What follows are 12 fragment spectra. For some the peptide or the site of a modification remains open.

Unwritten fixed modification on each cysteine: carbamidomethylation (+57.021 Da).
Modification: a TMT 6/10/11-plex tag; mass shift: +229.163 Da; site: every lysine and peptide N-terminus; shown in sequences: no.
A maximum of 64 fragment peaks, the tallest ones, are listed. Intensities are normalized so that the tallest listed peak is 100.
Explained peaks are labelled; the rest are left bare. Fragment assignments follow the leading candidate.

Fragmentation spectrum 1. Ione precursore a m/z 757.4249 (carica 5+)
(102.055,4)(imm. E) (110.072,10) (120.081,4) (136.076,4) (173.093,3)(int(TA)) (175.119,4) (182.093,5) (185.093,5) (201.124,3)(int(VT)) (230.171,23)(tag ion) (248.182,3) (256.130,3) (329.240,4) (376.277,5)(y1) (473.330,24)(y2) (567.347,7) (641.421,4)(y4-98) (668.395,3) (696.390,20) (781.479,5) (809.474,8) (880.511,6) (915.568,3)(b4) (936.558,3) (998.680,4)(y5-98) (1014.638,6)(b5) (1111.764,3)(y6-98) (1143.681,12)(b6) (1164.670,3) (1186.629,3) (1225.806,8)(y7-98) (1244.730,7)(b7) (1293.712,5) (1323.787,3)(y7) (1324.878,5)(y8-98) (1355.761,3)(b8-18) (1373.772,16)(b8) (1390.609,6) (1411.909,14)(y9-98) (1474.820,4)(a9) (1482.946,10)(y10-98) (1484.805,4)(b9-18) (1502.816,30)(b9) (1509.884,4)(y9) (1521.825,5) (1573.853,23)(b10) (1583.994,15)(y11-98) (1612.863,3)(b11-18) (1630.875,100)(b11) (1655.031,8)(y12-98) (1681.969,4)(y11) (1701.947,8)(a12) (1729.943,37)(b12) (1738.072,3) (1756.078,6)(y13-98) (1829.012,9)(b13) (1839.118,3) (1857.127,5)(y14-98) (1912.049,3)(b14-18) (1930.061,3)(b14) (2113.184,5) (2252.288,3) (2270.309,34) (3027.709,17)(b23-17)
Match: AEKQVETEEAGVVTTATASVNLKVS[Phospho]PK
Reliability: 0.99
Mods: phosphorylation on S25

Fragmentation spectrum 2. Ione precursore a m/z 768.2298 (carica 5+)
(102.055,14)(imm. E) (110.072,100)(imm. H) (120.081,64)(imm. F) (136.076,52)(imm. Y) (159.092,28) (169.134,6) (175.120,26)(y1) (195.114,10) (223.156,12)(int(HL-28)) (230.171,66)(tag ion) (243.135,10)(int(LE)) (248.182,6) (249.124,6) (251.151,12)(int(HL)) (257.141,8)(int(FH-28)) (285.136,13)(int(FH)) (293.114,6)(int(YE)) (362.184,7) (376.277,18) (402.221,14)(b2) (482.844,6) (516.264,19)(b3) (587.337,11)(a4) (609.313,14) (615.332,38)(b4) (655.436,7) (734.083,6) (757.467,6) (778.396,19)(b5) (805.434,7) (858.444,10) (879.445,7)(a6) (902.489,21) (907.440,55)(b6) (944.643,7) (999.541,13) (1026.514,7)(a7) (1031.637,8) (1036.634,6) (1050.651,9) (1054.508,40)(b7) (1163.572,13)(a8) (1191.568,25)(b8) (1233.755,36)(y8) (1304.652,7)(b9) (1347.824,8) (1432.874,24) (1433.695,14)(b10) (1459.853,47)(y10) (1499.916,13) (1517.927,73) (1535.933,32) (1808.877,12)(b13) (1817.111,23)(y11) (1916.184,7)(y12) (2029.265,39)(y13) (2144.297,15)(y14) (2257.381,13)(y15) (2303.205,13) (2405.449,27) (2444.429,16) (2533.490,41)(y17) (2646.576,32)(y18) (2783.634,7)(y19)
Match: GDNVYEFHLEFLDLVKPEPVYKLTQR
Reliability: 0.99
Mods: only the fixed ones

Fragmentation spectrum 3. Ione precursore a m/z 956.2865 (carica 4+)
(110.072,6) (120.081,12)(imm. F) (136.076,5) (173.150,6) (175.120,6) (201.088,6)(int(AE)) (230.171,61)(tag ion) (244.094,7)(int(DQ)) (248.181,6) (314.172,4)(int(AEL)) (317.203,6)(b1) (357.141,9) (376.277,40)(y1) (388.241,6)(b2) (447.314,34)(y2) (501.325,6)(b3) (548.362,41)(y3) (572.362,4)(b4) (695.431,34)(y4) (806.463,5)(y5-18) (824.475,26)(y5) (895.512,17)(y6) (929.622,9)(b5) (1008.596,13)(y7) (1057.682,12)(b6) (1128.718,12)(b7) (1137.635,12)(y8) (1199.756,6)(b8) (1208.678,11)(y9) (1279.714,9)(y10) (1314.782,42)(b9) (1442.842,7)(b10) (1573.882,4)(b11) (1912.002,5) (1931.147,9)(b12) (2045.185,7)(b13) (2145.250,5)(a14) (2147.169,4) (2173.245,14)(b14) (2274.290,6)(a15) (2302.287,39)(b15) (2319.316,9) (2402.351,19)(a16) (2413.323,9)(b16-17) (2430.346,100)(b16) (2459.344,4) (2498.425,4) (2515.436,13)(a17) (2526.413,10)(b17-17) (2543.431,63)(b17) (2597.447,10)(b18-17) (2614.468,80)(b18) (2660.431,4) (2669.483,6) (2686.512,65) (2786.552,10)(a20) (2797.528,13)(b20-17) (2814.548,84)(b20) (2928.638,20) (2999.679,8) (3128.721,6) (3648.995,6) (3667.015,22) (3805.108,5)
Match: SAIAKQAADQMKNQEQLAAELAEFTAK
Reliability: 0.99
Mods: only the fixed ones

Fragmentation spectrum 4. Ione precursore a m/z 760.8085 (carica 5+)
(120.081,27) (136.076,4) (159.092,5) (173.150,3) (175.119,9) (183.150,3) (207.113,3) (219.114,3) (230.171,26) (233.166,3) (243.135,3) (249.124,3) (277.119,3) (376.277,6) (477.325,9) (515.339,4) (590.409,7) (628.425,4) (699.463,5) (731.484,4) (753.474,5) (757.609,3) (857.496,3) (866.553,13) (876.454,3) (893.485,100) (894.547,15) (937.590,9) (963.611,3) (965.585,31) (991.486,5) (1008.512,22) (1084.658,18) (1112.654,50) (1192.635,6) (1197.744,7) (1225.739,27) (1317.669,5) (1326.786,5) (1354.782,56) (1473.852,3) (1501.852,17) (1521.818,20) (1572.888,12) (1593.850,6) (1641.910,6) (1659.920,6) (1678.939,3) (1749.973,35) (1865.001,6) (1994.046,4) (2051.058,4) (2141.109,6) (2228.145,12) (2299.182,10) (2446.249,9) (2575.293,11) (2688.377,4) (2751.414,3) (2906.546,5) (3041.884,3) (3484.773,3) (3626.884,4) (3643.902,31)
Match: no peptide assigned

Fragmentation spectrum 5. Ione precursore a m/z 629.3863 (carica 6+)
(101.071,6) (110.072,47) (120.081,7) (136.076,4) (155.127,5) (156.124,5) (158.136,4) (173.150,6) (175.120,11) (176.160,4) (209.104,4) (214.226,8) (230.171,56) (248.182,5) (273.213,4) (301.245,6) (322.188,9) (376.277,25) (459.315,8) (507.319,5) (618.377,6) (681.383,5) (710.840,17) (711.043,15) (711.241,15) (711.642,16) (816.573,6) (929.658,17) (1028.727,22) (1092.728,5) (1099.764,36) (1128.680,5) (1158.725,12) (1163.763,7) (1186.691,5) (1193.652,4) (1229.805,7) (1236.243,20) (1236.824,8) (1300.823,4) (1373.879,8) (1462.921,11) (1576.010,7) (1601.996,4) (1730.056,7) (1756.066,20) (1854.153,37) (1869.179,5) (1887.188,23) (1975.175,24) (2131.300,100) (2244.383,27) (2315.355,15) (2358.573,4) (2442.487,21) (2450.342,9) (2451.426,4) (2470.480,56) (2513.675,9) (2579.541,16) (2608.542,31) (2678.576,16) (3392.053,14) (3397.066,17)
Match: unknown

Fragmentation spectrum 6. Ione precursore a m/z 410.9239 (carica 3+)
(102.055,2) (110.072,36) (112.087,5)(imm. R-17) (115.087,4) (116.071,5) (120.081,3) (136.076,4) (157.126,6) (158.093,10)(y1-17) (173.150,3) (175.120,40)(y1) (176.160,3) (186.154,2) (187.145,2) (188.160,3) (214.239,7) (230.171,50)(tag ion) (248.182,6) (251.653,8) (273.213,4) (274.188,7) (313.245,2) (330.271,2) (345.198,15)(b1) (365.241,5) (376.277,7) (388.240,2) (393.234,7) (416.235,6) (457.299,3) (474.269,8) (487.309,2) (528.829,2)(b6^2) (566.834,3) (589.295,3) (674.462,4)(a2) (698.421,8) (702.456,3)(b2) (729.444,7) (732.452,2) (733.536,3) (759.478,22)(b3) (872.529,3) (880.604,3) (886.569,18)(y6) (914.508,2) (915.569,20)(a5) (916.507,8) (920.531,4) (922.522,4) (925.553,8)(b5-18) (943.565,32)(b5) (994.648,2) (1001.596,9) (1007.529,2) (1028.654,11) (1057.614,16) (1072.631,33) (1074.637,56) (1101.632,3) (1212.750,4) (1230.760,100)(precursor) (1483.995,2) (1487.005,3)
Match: DKGPSLR
Reliability: 0.50

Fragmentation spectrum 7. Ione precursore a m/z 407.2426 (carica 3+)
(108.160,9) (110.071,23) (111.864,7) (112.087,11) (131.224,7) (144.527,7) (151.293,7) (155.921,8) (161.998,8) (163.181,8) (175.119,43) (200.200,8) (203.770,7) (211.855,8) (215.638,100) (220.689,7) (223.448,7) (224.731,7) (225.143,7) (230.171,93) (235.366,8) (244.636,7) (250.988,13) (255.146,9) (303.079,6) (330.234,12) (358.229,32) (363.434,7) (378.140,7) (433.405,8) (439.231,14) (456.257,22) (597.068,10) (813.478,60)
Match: no peptide assigned

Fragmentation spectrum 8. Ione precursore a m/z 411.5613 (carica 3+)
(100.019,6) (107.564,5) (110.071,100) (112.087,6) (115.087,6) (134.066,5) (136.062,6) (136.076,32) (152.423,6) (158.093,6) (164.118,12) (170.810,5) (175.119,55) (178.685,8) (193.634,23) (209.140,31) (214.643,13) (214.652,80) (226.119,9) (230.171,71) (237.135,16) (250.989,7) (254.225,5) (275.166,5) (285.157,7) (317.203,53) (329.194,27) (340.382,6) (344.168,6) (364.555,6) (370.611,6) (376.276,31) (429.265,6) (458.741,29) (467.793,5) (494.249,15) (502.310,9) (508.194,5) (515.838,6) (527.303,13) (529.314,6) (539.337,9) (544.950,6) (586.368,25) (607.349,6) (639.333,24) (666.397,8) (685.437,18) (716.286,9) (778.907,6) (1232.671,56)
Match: no confident match

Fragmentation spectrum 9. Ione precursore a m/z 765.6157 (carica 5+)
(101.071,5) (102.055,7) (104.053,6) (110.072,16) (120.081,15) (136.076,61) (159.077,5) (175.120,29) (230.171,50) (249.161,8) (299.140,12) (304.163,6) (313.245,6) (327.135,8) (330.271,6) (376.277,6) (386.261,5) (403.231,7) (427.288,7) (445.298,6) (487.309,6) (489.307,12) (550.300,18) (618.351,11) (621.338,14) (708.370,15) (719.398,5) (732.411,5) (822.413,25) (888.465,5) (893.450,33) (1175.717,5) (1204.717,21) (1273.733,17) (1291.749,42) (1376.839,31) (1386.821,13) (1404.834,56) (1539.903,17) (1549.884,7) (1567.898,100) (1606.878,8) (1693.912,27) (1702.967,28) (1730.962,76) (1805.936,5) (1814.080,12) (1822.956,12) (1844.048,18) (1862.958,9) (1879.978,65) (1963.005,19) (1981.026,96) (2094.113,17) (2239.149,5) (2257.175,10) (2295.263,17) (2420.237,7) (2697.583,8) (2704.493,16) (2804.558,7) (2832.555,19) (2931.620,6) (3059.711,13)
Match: not identified

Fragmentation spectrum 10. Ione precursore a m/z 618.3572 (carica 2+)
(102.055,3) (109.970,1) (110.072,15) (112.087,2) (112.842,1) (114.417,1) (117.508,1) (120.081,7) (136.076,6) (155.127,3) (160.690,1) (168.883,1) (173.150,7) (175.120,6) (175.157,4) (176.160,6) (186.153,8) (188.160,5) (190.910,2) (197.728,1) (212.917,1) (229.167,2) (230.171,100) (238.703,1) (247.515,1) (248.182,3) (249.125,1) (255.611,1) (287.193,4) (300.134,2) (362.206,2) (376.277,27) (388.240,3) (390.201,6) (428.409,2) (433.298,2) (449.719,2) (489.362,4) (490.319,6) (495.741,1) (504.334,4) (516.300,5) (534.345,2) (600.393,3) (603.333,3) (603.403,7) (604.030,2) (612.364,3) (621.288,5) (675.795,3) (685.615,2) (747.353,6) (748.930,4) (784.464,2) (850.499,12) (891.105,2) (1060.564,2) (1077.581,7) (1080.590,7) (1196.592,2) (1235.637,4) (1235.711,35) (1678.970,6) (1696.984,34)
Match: no confident match

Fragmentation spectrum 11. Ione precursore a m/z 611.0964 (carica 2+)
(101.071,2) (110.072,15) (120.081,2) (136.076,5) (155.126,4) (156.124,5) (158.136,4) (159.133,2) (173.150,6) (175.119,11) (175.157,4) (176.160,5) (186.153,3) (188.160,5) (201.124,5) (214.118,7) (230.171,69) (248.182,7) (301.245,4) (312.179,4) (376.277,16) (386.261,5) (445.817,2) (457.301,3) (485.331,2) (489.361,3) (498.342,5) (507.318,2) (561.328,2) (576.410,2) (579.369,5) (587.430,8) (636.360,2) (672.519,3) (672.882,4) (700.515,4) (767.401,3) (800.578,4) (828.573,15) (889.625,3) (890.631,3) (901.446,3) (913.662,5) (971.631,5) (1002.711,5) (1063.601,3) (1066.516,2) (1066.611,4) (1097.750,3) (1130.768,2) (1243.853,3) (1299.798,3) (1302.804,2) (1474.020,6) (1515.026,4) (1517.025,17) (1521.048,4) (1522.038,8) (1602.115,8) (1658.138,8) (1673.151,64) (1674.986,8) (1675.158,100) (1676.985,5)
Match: unassigned

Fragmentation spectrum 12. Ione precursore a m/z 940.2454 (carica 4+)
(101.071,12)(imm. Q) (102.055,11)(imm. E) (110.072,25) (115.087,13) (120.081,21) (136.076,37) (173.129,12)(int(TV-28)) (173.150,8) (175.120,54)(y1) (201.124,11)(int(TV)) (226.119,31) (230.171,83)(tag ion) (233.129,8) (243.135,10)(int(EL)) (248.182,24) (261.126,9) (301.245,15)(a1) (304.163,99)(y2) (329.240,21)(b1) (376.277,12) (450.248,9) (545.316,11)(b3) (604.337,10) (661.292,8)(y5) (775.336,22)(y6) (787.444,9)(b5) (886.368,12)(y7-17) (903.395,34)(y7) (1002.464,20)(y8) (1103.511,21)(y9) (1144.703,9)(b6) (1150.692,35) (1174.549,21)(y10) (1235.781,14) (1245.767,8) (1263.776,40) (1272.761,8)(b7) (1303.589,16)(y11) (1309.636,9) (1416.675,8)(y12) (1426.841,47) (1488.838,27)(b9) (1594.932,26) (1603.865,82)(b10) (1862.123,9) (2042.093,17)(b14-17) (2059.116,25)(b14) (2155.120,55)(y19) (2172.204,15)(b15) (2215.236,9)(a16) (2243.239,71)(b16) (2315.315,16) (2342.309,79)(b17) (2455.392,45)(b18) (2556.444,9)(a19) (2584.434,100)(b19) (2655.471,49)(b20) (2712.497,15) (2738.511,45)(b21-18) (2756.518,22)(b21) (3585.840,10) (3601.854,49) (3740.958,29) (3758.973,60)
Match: VSELEKQTDDLRGEIAVLEATVQNNQDER
Reliability: 0.99
Mods: only the fixed ones

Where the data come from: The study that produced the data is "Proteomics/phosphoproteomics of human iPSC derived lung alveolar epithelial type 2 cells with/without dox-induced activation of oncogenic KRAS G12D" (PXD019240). The sample analysed here came from Homo sapiens. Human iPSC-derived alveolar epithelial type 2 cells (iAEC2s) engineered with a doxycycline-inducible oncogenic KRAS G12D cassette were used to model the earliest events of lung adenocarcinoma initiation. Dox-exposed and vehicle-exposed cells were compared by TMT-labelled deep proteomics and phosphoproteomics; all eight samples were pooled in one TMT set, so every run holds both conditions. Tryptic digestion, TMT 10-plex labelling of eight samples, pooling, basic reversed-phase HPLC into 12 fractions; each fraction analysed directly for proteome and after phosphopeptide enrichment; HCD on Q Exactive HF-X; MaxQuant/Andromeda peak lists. The sample was digested using trypsin. The mass spectrometer was Q Exactive HF-X. Charge deconvolution was applied to those fragments whose charge was readable.